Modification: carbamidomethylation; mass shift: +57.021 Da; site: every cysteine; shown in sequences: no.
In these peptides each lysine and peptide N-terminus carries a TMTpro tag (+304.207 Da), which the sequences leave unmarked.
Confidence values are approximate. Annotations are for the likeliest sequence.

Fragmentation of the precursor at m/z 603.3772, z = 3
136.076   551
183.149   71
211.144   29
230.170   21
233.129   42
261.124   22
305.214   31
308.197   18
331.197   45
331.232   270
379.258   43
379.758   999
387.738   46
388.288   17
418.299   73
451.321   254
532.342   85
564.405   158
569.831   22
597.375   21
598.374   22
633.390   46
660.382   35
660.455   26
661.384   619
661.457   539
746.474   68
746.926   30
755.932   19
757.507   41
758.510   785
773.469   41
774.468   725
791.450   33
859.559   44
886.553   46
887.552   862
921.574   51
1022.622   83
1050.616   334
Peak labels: 451.321 y1 +K | 564.405 y2 +L | 661.457 y3 +P | 331.232 y3²⁺ | 758.510 y4 +P | 379.758 y4²⁺ | 921.574 y5 +Y | 418.299 b1 +L | 532.342 b2 +N | 661.384 b3 +E | 774.468 b4 +I | 887.552 b5 +L | 1050.616 b6 +Y | 633.390 a3 | 746.474 a4 | 859.559 a5 | 1022.622 a6 | 597.375 precursor-H2O³⁺ | 183.149 PL-CO internal | 211.144 PL internal | 233.129 YP-CO internal | 261.124 YP internal | 308.197 PPL internal | 136.076 imm. Y | 305.214 cleaved tag
Plausible peptides:
#1 LNEILYPPLK: 99%
Modified residues: only the fixed ones
Monoisotopic mass: 1807.1105 Da
Backbone bonds with an ion: 9 of 9

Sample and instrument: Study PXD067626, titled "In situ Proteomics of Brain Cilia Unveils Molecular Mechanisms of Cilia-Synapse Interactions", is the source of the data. The material is from Mus musculus. Experimental condition: extract: streptavidin-enriched biotinylated proteins; fraction: fraction 10. The digest was prepared with trypsin. Fragmentation mode: HCD.